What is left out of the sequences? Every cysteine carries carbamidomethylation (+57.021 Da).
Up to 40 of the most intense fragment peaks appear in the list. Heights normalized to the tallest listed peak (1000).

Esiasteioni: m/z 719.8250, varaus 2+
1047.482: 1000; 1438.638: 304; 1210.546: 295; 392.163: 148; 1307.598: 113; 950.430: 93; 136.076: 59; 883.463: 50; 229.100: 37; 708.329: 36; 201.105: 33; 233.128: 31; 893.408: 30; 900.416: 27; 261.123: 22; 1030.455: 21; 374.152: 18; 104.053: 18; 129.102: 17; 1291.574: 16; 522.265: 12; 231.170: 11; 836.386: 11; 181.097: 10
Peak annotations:
522.265 → y4
708.329 → y6
836.386 → y7
893.408 → y8
950.430 → y9
1047.482 → y10
1210.546 → y11
1307.598 → y12
229.100 → b2
392.163 → b3
1030.455 → y10-NH3
374.152 → b3-H2O
201.105 → a2
1438.638 → precursor
233.128 → PY-CO internal
261.123 → PY internal
104.053 → M immonium
136.076 → Y immonium
Possible sequences:
* MPYPGGQGEAERF (prob. 99%)
Calculated mass: 1437.6347 Da
Precursor mass error: +0.5 ppm
Matched intensity: 95%
Backbone bonds with an ion: 8 of 12
From protein: B-cell CLL/lymphoma 9-like protein (BCL9L, Q86UU0)
Residues whose order the peaks leave open: G8-E9, A10-F13

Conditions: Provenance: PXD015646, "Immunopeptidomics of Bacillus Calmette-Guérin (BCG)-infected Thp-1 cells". The study looks for mycobacterial peptides presented by HLA molecules on THP-1 macrophages infected with BCG, to find new tuberculosis vaccine antigens. HLA class I (W6/32) peptides were eluted from infected cells under several conditions (live or heat-killed BCG, with or without IFN-gamma plus anti-IL10, harvested at 1 or 7 days). Each sample was split into two HPLC fraction pools. Sample conditions: organism: Homo sapiens infected with Mycobacterium bovis BCG; strain: THP-1; material: macrophage-like cells (PMA-differentiated); treatment: infection with BCG-GFP; extract: HLA class I-bound peptides (W6/32 immunoprecipitation); fraction: pooled odd HPLC fractions. Keep in mind that nobody digested this sample with a protease before measuring it. Acquisition was done on Orbitrap Fusion Lumos.